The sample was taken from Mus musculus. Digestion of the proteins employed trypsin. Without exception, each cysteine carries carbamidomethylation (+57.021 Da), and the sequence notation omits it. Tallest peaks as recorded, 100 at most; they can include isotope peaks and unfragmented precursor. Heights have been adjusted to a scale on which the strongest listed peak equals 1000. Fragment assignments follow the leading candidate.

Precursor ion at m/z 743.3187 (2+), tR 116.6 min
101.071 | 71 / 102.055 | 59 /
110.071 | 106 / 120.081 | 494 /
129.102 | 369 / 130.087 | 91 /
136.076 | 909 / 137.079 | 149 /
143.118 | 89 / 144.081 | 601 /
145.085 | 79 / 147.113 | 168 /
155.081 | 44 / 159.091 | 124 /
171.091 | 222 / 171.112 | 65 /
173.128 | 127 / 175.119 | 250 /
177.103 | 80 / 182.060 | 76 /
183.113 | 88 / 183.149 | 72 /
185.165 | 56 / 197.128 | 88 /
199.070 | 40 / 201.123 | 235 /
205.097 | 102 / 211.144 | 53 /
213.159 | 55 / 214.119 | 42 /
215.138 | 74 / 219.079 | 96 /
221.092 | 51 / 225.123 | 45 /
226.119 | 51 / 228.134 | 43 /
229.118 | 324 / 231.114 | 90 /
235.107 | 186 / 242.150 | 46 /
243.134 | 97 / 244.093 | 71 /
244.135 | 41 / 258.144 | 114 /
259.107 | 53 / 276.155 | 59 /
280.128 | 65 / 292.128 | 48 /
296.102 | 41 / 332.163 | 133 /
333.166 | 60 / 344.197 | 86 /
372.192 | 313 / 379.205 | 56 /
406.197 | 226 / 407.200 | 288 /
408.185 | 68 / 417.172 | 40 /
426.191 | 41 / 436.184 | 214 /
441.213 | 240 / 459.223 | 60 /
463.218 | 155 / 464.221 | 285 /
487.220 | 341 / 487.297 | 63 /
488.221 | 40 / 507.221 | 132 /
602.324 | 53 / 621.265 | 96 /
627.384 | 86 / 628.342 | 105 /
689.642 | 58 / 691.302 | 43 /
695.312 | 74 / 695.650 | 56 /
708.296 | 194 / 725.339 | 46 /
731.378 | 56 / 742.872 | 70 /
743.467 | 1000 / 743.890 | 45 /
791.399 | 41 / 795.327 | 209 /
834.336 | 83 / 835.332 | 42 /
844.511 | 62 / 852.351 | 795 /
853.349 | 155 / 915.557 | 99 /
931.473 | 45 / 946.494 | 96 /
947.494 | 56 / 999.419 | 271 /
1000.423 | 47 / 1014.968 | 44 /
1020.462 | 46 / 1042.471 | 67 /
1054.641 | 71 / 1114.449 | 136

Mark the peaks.
147.113 (y1), 276.155 (y2), 436.184 (y3), 507.221 (y4), 621.265 (y5), 708.296 (y6), 795.327 (y7), 852.351 (y8), 999.419 (y9), 1114.449 (y10), 259.107 (b2), 372.192 (b3), 487.220 (b4), 691.302 (b6), 129.102 (y1-H2O), 130.087 (y1-NH3), 258.144 (y2-H2O), 834.336 (y8-H2O), 231.114 (a2), 344.197 (a3), 459.223 (a4), 292.128 (int(FGS)), 101.071 (Q immonium), 102.055 (E immonium), 120.081 (F immonium), 488.221 (b4 M+1), 835.332 (y8-H2O M+1), 853.349 (y8 M+1), 1000.423 (y9 M+1)

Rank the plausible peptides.
- [Gln->pyro-Glu]-QFLDFGSSNACEK (prob. 0.99)

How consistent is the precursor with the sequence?
Using the theoretical m/z of 743.3194, one obtains an error of -0.9 ppm.

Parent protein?
[Pyruvate dehydrogenase (acetyl-transferring)] kinase isozyme 2, mitochondrial (Pdk2, Q9JK42), residues 35 to 47.

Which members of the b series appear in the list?
b2, b3, b4 and b6.

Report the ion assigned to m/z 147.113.
m/z 147.113 is assigned as y1, that is, the last residue (K), charge 1+.